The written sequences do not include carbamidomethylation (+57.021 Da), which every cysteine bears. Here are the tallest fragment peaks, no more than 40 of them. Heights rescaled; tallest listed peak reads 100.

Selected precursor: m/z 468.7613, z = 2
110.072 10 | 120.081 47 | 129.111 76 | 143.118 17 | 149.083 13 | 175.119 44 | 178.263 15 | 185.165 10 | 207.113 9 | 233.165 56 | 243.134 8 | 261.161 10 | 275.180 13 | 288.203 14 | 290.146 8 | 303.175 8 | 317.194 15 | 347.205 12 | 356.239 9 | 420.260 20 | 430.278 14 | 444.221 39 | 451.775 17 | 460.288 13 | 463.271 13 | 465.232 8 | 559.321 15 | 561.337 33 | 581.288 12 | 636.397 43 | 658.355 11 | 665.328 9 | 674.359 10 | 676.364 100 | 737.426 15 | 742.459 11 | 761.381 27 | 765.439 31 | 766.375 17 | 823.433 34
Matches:
  LFDTIATR, 0.99
PTMs: none
Formula: C42H69N11O13
Precursor mass error: +0.4 ppm
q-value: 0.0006
Organism: Rhizobium etli
Precursor neutral mass: 935.508 Da
Stretches of unproven order: A6-T7
Assignments:
110.072 10 unknown | 120.081 47 F immonium | 129.111 76 unknown | 143.118 17 unknown | 149.083 13 unknown | 175.119 44 y1 | 178.263 15 unknown | 185.165 10 unknown | 207.113 9 unknown | 233.165 56 a2 | 243.134 8 unknown | 261.161 10 b2 | 275.180 13 unknown | 288.203 14 unknown | 290.146 8 unknown | 303.175 8 unknown | 317.194 15 unknown | 347.205 12 y3 | 356.239 9 unknown | 420.260 20 unknown | 430.278 14 unknown | 444.221 39 unknown | 451.775 17 unknown | 460.288 13 y4 | 463.271 13 unknown | 465.232 8 unknown | 559.321 15 unknown | 561.337 33 y5 | 581.288 12 unknown | 636.397 43 unknown | 658.355 11 y6-18 | 665.328 9 unknown | 674.359 10 unknown | 676.364 100 y6 | 737.426 15 unknown | 742.459 11 unknown | 761.381 27 unknown | 765.439 31 unknown | 766.375 17 unknown | 823.433 34 y7

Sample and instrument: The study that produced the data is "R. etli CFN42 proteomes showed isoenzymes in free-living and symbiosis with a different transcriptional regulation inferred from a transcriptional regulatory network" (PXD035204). Source species: Rhizobium etli CFN 42. Conditions of this sample: strain: CFN42; material: free-living cells; setting: free-living culture; time: 6 h growth; medium: minimal medium with ammonium chloride and succinate. Cleavage enzyme: trypsin. Data were collected with HCD fragmentation on LTQ.